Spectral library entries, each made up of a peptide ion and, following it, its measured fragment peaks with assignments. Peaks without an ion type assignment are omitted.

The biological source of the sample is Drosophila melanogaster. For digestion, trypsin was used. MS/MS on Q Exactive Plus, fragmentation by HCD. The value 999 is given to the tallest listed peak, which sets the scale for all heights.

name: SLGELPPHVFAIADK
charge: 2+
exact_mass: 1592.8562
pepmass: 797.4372
peak_mz: [110.072, 120.081, 129.103, 130.087, 147.113, 173.129, 187.071, 201.124, 215.139, 243.134, 258.145, 300.156, 333.176, 359.192, 369.177, 387.188, 472.277, 482.262, 500.272, 547.804, 664.367, 763.435, 900.495, 997.548, 1094.600, 1207.679, 1393.748]
rel: [186, 196, 357, 87, 232, 241, 109, 291, 80, 95, 115, 211, 113, 72, 119, 368, 108, 89, 101, 510, 70, 120, 87, 170, 999, 78, 83]
ann: ["immonium H", "immonium F", "y1-18", "y1-17", "y1", "a2", "internal-GE", "b2", "internal-EL-28", "internal-EL", "b3", "internal-LGE", "y3", "a4", "b4-18", "b4", "a5", "b5-18", "b5", "y10^2+", "y6", "y7", "y8", "y9", "y10", "y11", "y13"]
Confidence: 0.99

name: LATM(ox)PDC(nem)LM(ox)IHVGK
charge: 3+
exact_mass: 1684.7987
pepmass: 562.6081
peak_mz: [129.103, 130.086, 147.113, 157.097, 157.134, 173.092, 185.092, 185.129, 204.135, 213.087, 249.090, 268.165, 286.176, 303.202, 440.262, 553.346, 595.304, 627.305, 1041.521, 1189.600, 1253.605]
rel: [529, 104, 184, 163, 419, 263, 131, 411, 325, 144, 387, 150, 166, 197, 238, 162, 230, 999, 116, 145, 331]
ann: ["y1-18", "y1-17", "y1", "internal-VG", "a2", "internal-AT", "internal-PD-28", "b2", "y2", "internal-PD", "internal-TM(ox)", "b3-18", "b3", "y3", "y4", "y5", "y10-64^2+", "y10^2+", "y8", "y10-64", "y10"]
Confidence: 0.99